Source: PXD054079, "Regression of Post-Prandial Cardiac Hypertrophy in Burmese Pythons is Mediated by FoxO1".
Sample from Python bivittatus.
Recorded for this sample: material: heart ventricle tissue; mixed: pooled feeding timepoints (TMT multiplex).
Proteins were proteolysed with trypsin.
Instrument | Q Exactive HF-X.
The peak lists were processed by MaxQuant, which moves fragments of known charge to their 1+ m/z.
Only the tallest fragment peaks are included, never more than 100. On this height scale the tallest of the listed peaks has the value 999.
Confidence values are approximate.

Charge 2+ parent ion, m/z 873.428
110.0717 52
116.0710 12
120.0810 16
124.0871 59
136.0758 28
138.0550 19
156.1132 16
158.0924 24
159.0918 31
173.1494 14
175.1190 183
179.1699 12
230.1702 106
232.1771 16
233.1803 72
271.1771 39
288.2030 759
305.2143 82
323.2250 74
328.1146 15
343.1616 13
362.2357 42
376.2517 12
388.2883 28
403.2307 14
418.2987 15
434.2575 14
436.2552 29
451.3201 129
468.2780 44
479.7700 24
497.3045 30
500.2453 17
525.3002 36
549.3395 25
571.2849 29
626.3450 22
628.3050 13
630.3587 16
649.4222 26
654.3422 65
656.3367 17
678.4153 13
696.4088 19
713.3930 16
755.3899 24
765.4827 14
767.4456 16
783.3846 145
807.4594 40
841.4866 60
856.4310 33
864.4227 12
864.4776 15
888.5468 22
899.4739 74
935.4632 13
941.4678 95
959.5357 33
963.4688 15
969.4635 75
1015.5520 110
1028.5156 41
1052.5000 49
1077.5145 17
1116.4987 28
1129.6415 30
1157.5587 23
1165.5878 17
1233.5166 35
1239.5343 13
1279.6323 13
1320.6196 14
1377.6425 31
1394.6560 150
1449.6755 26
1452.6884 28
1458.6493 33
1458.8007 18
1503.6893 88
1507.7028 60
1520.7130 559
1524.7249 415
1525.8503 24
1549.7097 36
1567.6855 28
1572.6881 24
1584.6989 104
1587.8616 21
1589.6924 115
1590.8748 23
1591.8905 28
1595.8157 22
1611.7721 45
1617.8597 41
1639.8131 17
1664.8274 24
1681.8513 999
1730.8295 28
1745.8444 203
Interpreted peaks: y1 +R = 175.12, y2 +I = 288.20, y3 +D = 403.23, y5 +LN = 630.36, y7 +WM[Oxidation] = 963.47, b1 +[TMTpro]-G = 362.24, b2 +Y = 525.30, b3 +E = 654.34, b4 +E = 783.38, b5 +W = 969.46, b6 +M[Oxidation] = 1116.50, b9 +LND = 1458.65, y1-NH3 = 158.09, y2-NH3 = 271.18, y4-NH3 = 500.25, y6-CH4SO = 713.39, y7-CH4SO = 899.47, y8-CH4SO = 1028.52, y9-CH4SO = 1157.56, y10-CH4SO = 1320.62, b6-CH4SO = 1052.50, b7-CH4SO = 1165.59, b8-CH4SO = 1279.63, b9-CH4SO = 1394.66, a2 = 497.30, a3 = 626.35, a4 = 755.39, a5 = 941.47, p-H2O++ = 864.42, p = 1745.84, LND internal = 343.16, imm(Y) = 136.08, imm(W) = 159.09, tag ion = 305.21
Best match: [TMTpro]-GYEEWM[Oxidation]LNDIR
Conf.: 0.99
Modified residues: a TMTpro tag on the N-terminus and oxidation on M6
Chemical formula: C71[13C]7H117N17[15N]2O24S
Calculated monoisotopic mass: 1744.8415 Da
Observed mass: 1744.841 Da